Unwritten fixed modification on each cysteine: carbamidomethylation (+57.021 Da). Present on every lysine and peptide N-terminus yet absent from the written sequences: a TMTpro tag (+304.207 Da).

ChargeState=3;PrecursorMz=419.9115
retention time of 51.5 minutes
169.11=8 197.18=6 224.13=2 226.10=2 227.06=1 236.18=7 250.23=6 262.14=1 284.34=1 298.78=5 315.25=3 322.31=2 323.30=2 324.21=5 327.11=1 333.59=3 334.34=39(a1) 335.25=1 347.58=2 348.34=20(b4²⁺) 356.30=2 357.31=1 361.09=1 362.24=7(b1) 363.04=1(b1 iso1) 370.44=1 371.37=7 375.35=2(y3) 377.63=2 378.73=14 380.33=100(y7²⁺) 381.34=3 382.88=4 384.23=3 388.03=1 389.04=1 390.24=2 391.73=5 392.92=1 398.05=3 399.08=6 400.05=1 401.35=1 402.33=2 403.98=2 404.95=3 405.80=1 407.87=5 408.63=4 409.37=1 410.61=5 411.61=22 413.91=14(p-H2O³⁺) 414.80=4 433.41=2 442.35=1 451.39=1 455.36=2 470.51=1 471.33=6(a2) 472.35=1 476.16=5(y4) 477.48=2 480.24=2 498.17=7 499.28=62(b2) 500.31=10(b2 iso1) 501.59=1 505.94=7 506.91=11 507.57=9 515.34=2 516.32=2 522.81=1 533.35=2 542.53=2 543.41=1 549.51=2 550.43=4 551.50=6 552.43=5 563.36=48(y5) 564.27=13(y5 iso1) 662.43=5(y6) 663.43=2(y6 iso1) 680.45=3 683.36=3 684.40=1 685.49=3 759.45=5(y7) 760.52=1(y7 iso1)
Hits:
#1 GHPVSTLSR	99%
PTMs: only the fixed ones
Explained intensity: 57%
From protein: 5'-3' exoribonuclease 1 (XRN1, Q8IZH2)
Organism: Homo sapiens
Residues whose order the peaks leave open: L7-R9

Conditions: The material is from Homo sapiens. Sample conditions: strain: HEK293A; material: cells; extract: streptavidin pulldown of biotinylated proteins; multiplexed conditions: Galphaq(Q209L)-TurboID, Galphaq(wild type)-TurboID, TurboID-CaaX control. Proteolytic enzyme: trypsin. Tandem mass spectra were obtained on Orbitrap Fusion by means of CID fragmentation. Fragment masses are of low resolution, good to about 0.5 m/z.